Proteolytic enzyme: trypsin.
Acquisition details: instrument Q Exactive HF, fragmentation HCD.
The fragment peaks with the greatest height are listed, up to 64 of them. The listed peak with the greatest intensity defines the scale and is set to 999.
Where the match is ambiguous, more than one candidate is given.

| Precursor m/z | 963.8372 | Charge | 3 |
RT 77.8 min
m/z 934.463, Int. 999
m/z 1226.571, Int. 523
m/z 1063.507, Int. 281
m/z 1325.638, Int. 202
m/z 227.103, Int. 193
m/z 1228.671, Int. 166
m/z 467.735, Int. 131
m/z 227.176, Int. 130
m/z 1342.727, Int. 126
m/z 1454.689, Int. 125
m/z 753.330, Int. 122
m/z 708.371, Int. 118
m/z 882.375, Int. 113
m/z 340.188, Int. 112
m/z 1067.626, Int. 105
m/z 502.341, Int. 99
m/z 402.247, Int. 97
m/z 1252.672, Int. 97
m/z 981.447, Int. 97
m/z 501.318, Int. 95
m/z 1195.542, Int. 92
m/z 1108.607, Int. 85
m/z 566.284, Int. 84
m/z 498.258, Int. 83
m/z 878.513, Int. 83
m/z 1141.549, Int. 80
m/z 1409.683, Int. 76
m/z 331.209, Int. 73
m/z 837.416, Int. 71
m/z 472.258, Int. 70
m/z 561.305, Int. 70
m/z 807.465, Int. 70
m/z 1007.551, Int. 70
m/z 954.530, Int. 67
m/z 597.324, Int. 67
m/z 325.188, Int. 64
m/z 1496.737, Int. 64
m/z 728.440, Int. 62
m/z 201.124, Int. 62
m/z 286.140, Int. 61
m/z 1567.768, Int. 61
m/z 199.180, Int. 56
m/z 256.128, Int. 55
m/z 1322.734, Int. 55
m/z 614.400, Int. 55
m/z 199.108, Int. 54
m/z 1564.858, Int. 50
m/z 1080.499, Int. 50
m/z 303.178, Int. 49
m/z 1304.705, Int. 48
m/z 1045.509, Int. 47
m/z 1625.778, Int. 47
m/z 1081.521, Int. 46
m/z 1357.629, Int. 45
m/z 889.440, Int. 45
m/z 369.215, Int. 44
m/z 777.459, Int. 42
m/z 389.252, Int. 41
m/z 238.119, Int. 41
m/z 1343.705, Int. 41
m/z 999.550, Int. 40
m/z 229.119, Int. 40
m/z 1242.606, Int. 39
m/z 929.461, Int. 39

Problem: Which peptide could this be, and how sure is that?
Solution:
* LFKLPEPELPSALEVYEPEFTEGVR (prob. 99%)

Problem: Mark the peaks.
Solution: [(199.108, "internal PE-CO"), (201.124, "internal EV-CO"), (227.103, "internal PE"), (229.119, "internal EV"), (238.119, "internal PSA-H2O"), (256.128, "internal PSA"), (286.140, "internal EGV"), (331.209, "y3+"), (340.188, "internal LPE"), (369.215, "internal LPSA"), (389.252, "b3+"), (467.735, "y8++"), (498.258, "internal PSALE"), (502.341, "b4+"), (561.305, "y5+"), (566.284, "internal PEPEL"), (597.324, "internal PSALEV"), (708.371, "y6+"), (728.440, "b6+"), (807.465, "b7-H2O+"), (837.416, "y7+"), (934.463, "y8+"), (954.530, "b8+"), (1045.509, "y9-H2O+"), (1063.507, "y9+"), (1067.626, "b9+"), (1081.521, "y19++"), (1226.571, "y10+"), (1242.606, "y22-NH3++"), (1304.705, "b12-H2O+"), (1322.734, "b12+"), (1325.638, "y11+"), (1454.689, "y12+"), (1564.858, "b14+"), (1567.768, "y13+")]

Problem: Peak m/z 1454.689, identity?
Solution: m/z 1454.689 is labelled y12+, which refers to the last 12 residues (EVYEPEFTEGVR), charge 1+.

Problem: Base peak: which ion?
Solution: At m/z 934.463: y8+, corresponding to the last 8 residues (PEFTEGVR), charge 1+.

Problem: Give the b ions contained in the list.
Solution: b3, b4, b6, b8, b9, b12 and b14.

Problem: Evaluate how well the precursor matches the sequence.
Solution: Since the calculated m/z is 963.8355, the error works out to +1.7 ppm.